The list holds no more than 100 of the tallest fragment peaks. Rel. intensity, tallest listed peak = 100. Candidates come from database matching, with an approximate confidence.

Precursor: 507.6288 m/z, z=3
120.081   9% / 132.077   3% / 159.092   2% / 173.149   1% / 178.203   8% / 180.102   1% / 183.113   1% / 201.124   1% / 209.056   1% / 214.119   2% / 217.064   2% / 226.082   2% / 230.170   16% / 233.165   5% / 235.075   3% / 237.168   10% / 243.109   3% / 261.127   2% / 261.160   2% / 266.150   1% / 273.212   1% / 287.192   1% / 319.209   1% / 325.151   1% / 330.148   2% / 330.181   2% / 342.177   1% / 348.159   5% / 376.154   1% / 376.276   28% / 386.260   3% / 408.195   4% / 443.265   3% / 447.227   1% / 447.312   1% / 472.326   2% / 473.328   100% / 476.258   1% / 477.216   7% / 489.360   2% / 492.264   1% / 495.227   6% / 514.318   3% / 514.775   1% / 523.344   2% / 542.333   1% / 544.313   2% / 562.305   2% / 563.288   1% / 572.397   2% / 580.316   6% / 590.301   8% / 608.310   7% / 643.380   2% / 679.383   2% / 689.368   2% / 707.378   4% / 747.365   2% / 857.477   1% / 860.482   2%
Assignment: FLM[Oxidation]SLVNQVPK[TMT6plex]
Confidence in the match: 99%
Alternative assignments: none
Elemental formula: C67[13C]4H118N15[15N]O18S
Calculated monoisotopic mass: 1519.8635 Da
Mass error: +0.7 ppm
Share of listed intensity explained: 81%
Bond coverage: 8 of 10
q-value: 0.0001
From protein: Eukaryotic translation initiation factor 3 subunit F (Eif3f, Q9DCH4)
Assigned peaks:
imm F	120.081
int SL-18	183.113
int SL	201.124
int VN	214.119
int M[Oxidation]S-18	217.064
tag ion	230.170
a2	233.165
int M[Oxidation]S	235.075
y2^2	237.168
int NQ	243.109
int LM[Oxidation]	261.127
b2	261.160
int LM[Oxidation]S-18	330.148
int VNQ	342.177
int LM[Oxidation]S	348.159
y1	376.276
b3	408.195
int M[Oxidation]SLV	447.227
y2	473.328
b4-18	477.216
b4	495.227
b5-64	544.313
y3	572.397
a5	580.316
b5-18	590.301
b5	608.310
b6-64	643.380
a6	679.383
b6-18	689.368
b6	707.378

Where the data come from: Source organism: Mus musculus. The sample: run type: fraction series; material: liver; genotype: Hlcs floxed; time: 24 h fasted; tmt mix: eGFP-injected control and iCre-injected Hlcs liver knockout; fraction: 11. The protein sample was treated with trypsin for digestion. Acquisition: HCD on Orbitrap Fusion Lumos.